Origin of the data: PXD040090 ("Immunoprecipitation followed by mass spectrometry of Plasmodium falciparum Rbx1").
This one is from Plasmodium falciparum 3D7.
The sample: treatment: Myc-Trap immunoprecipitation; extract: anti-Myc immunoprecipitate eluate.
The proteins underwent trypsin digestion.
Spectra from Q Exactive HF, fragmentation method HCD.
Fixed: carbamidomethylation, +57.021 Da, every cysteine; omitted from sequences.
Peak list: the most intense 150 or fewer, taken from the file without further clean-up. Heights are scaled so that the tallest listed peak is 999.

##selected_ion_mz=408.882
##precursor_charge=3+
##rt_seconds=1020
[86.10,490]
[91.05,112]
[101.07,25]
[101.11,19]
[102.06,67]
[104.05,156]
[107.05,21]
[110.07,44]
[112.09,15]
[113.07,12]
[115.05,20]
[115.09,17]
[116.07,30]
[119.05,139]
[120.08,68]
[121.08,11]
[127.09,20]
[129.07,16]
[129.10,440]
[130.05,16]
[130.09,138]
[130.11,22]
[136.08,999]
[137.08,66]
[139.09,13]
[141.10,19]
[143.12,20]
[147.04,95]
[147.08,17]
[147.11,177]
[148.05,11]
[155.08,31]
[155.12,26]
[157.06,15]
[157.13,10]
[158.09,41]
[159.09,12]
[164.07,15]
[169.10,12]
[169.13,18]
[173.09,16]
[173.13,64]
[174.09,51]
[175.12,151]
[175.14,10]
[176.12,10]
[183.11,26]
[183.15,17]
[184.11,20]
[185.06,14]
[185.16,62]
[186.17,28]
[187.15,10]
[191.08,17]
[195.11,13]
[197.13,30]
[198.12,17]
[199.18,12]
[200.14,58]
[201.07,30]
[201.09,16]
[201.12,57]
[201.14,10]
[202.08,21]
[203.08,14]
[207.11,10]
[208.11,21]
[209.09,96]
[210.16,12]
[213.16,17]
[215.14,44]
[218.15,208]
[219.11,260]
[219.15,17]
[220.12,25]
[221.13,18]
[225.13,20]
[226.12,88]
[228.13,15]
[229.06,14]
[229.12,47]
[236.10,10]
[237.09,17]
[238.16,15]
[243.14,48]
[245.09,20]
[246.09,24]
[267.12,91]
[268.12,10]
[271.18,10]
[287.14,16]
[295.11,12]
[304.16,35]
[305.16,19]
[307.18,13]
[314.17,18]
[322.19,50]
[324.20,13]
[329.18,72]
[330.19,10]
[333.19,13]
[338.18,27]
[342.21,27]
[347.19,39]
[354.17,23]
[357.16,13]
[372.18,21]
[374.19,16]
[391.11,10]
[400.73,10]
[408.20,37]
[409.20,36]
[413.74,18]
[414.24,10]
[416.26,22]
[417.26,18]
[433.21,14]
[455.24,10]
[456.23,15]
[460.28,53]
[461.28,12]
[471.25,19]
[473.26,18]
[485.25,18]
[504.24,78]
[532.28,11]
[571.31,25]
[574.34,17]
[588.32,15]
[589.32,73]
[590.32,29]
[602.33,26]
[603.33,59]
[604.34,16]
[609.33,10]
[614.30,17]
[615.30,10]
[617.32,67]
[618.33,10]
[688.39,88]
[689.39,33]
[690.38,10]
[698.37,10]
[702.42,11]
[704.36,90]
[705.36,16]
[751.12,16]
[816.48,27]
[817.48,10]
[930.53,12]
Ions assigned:
| m/z | ion |
|---|---|
| 147.11 | y1 |
| 218.15 | y2 |
| 347.19 | y3 |
| 460.28 | y4 |
| 589.32 | y5 |
| 688.39 | y6 |
| 816.48 | y7 |
| 930.53 | y8 |
| 295.11 | b2 |
| 129.10 | y1-H2O |
| 130.09 | y1-NH3 |
| 200.14 | y2-H2O |
| 201.12 | y2-NH3 |
| 329.18 | y3-H2O |
| 571.31 | y5-H2O |
| 267.12 | a2 |
| 173.09 | EA-CO internal |
| 201.09 | EA internal |
| 229.12 | VE internal |
| 246.09 | MN internal |
| 314.17 | LEA internal |
| 354.17 | ELE-H2O internal |
| 372.18 | ELE internal |
| 374.19 | MNK internal |
| 473.26 | MNKV internal |
| 86.10 | imm L/I |
| 101.11 | imm K |
| 102.06 | imm E |
| 104.05 | imm M |
| 136.08 | imm Y |
| 130.11 | y1-H2O+i |
| 137.08 | imm Y+i |
| 219.15 | y2+i |
| 268.12 | a2+i |
| 330.19 | y3-H2O+i |
| 461.28 | y4+i |
| 590.32 | y5+i |
| 689.39 | y6+i |
| 817.48 | y7+i |
Proposed sequence: YMNKVELEAK
How sure: 99%
Molecular formula: C54H89N13O17S | Calculated monoisotopic mass: 1223.6220 Da | Bonds covered: 8 of 9